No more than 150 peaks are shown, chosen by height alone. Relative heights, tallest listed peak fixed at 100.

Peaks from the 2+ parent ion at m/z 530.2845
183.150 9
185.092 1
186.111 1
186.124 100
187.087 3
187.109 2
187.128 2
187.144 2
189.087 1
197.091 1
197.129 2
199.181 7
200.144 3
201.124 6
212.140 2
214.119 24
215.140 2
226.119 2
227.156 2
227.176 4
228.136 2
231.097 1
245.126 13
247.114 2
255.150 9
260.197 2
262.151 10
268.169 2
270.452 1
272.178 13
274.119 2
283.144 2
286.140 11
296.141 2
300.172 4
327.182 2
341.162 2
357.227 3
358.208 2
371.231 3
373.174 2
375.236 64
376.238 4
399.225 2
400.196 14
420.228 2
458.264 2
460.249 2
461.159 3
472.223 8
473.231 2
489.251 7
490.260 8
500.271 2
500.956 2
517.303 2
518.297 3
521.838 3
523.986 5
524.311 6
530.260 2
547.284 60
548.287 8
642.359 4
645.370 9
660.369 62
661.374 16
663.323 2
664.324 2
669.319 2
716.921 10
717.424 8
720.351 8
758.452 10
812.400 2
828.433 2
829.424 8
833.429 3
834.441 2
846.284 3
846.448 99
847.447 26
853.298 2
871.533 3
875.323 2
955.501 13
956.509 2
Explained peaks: 262.151 is y2 | 375.236 is y3 | 490.260 is y4 | 547.284 is y5 | 660.369 is y6 | 846.448 is y7 | 214.119 is b2 | 400.196 is b3 | 245.126 is y2-NH3 | 357.227 is y3-H2O | 358.208 is y3-NH3 | 642.359 is y6-H2O | 828.433 is y7-H2O | 829.424 is y7-NH3 | 197.091 is b2-NH3 | 186.124 is a2 | 201.124 is IS internal | 272.178 is WL-CO internal | 286.140 is LGD internal | 300.172 is WL internal | 373.174 is GDIS internal | 399.225 is LGDI internal | 472.223 is WLGD internal | 187.128 is a2+i | 376.238 is y3+i | 548.287 is y5+i | 661.374 is y6+i | 847.447 is y7+i
Leading candidate: NVWLGDISR - firm, 99%
Elemental formula: C47H74N14O14 | Calculated monoisotopic mass: 1058.5509 Da | Mass error: +3.4 ppm | Bonds covered: 6 of 8 | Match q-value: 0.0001 | Precursor neutral mass: 1058.554 Da

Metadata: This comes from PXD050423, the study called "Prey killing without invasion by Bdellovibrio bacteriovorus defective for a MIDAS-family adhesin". Sample conditions: organism: Escherichia coli prey with Bdellovibrio bacteriovorus predator; strain: B. bacteriovorus HD100 Δbd0875 on E. coli S17-1; material: empty bdelloplasts enriched by Percoll gradient; genotype: predator deletion of bd0875 (MIDAS adhesin). Peptides were generated by digestion with trypsin. Instrument and fragmentation method: Q Exactive, HCD.